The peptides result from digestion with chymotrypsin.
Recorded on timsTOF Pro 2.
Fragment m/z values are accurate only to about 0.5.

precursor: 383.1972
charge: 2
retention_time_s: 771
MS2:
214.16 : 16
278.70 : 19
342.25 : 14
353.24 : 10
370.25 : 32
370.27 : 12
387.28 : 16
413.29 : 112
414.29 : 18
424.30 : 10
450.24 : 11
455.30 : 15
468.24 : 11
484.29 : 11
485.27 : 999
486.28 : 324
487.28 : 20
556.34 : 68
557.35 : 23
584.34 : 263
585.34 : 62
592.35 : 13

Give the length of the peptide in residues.
Residue count: 7.

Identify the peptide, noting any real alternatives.
GRVGDVY, almost certain

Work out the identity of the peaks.
370.25 b4
485.27 b5
486.28 b5 M+1
556.34 a6
584.34 b6
585.34 b6 M+1

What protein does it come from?
Serine/arginine-rich splicing factor 2 (SRSF2, Q01130), residues 38 to 44 (not unique: other genes encoding it, 1).

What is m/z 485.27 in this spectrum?
The annotation at m/z 485.27 is b5, which stands for the first 5 residues (GRVGD), charge 1+.